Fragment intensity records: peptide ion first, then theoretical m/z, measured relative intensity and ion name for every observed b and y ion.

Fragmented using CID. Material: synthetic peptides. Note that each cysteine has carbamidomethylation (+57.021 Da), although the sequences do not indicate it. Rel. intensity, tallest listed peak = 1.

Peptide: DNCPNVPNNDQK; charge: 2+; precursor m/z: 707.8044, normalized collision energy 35
230.0771 0.02 <b2>
275.1714 0.04 <y2>
390.1983 0.17 <y3>
504.2412 0.04 <y4>
513.2542 0.03 <y9++>
593.2695 0.31 <y10++>
601.2035 0.04 <b5>
618.2842 0.02 <y5>
650.2910 0.03 <y11++>
700.2719 0.39 <b6>
715.3369 1.00 <y6>
814.4053 0.06 <y7>
911.3676 0.01 <b8>
928.4483 0.02 <y8>
1025.5011 0.44 <y9>
1140.4375 0.05 <b10>
1268.4961 0.02 <b11>

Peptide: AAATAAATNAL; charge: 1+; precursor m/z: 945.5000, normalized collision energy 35
386.2034 0.02 <b5>
457.2405 0.06 <b6>
489.2667 0.02 <y5>
528.2776 0.09 <b7>
560.3038 0.05 <y6>
629.3253 0.07 <b8>
631.3409 0.02 <y7>
732.3887 0.02 <y8>
743.3682 0.14 <b9>
803.4258 0.03 <y9>
814.4053 1.00 <b10>
874.4629 0.02 <y10>

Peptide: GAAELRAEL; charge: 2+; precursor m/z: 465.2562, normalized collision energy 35
132.1019 0.01 <y1>
200.1030 0.12 <b3>
261.1445 0.05 <y2>
299.6690 0.01 <b6++>
301.1870 0.04 <y5++>
329.1456 0.20 <b4>
332.1816 0.08 <y3>
335.1876 0.04 <b7++>
365.7083 0.04 <y6++>
399.7089 1.00 <b8++>
401.2269 0.66 <y7++>
436.7455 0.07 <y8++>
442.2296 0.26 <b5>
488.2827 0.34 <y4>
598.3307 0.21 <b6>
601.3668 0.49 <y5>
669.3679 0.13 <b7>
730.4094 0.28 <y6>
798.4105 0.76 <b8>
801.4465 0.23 <y7>

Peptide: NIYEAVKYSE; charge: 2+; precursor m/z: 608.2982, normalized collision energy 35
228.1343 0.21 <b2>
235.0925 0.09 <y2>
391.1976 0.18 <b3>
398.1558 0.14 <y3>
491.2556 0.02 <b8++>
494.7347 0.09 <y8++>
520.2402 0.14 <b4>
526.2507 0.46 <y4>
534.7717 0.11 <b9++>
551.2768 0.05 <y9++>
591.2773 0.27 <b5>
625.3192 0.21 <y5>
690.3457 0.38 <b6>
696.3563 0.25 <y6>
818.4407 0.11 <b7>
825.3989 0.31 <y7>
981.5040 0.18 <b8>
988.4622 1.00 <y8>
1068.5360 0.21 <b9>

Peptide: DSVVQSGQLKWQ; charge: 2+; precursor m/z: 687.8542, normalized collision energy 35
302.1347 0.14 <b3>
333.1557 0.66 <y2>
401.2031 0.16 <b4>
461.2507 0.56 <y3>
487.7563 0.06 <y8++>
521.7800 0.04 <b10++>
529.2617 0.11 <b5>
537.2905 0.21 <y9++>
574.3348 0.28 <y4>
586.8248 0.16 <y10++>
614.8196 0.28 <b11++>
616.2937 0.15 <b6>
630.3408 0.06 <y11++>
673.3151 0.11 <b7>
702.3933 0.06 <y5>
759.4148 0.22 <y6>
801.3737 0.18 <b8>
846.4468 0.43 <y7>
914.4578 0.85 <b9>
974.5054 0.36 <y8>
1042.5527 1.00 <b10>
1073.5739 0.16 <y9>
1172.6422 0.02 <y10>
1228.6321 0.65 <b11>

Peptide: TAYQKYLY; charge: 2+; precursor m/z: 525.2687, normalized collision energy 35
173.0921 0.17 <b2>
182.0812 0.41 <y1>
295.1652 0.09 <y2>
336.1554 0.10 <b3>
378.1898 0.03 <b6++>
434.7318 0.51 <b7++>
439.2263 0.79 <y6++>
458.2286 0.04 <y3>
464.2140 0.05 <b4>
474.7449 0.02 <y7++>
586.3235 0.12 <y4>
592.3090 0.03 <b5>
714.3821 0.23 <y5>
755.3723 0.18 <b6>
868.4564 1.00 <b7>
877.4454 0.66 <y6>
948.4825 0.02 <y7>

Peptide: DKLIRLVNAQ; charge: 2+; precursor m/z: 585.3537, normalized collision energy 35
218.1135 0.18 <y2>
244.1292 0.16 <b2>
313.7029 0.07 <b5++>
332.1565 0.24 <y3>
357.2133 0.20 <b3>
407.2507 0.02 <y7++>
419.7791 0.11 <b7++>
431.2249 0.11 <y4>
463.7927 0.11 <y8++>
470.2973 0.31 <b4>
476.8005 0.16 <b8++>
512.3191 0.49 <b9++>
527.8402 1.00 <y9++>
544.3090 0.16 <y5>
626.3984 0.16 <b5>
700.4100 0.36 <y6>
739.4825 0.16 <b6>
813.4941 0.53 <y7>
838.5509 0.69 <b7>
926.5782 0.67 <y8>
952.5938 0.29 <b8>
1023.6309 0.42 <b9>